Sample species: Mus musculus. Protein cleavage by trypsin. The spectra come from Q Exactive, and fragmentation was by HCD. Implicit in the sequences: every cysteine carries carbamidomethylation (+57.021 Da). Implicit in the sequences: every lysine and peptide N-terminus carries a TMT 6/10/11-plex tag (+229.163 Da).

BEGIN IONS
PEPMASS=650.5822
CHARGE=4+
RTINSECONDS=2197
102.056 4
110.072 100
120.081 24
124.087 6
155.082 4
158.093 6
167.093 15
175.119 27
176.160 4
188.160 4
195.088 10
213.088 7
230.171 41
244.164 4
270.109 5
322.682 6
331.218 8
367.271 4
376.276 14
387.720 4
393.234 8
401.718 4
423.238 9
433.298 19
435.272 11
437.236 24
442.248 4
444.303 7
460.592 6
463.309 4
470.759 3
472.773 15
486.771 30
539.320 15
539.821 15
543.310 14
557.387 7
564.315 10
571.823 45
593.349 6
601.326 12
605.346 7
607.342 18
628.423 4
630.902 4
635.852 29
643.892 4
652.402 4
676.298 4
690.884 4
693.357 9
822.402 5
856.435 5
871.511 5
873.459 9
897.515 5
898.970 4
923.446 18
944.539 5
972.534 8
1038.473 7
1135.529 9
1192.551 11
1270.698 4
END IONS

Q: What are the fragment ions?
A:
175.12 → y1 +R
435.27 → y3 +FL
564.32 → y4 +E
693.36 → y5 +E
822.40 → y6 +E
923.45 → y7 +T
1038.47 → y8 +D
1135.53 → y9 +P
1192.55 → y10 +G
322.68 → b3++ +REE
401.72 → b5++ +GT
873.46 → b6 +A
437.24 → b6++
972.53 → b7 +V
486.77 → b7++
543.31 → b8++ +L
571.82 → b9++ +G
607.34 → b10++ +A
1270.70 → b11 +G
635.85 → b11++
158.09 → y1-NH3
856.44 → b6-NH3
944.54 → a7
155.08 → internal GP
167.09 → internal GH-CO
195.09 → internal GH
213.09 → internal PD
270.11 → internal GPD
102.06 → imm E
110.07 → imm H
120.08 → imm F
230.17 → intact tag

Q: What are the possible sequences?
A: REEGTAVLGAGHGPDTEEEFLR
Match confidence: 0.99
Next best: none found

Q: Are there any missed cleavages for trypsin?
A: 1 found, after R1.

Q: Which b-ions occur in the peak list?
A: b3, b5, b6, b7, b8, b9, b10 and b11.

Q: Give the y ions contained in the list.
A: y1, y3, y4, y5, y6, y7, y8, y9 and y10.

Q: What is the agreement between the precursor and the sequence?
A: m/z (calc) = 650.5792; error = +4.6 ppm.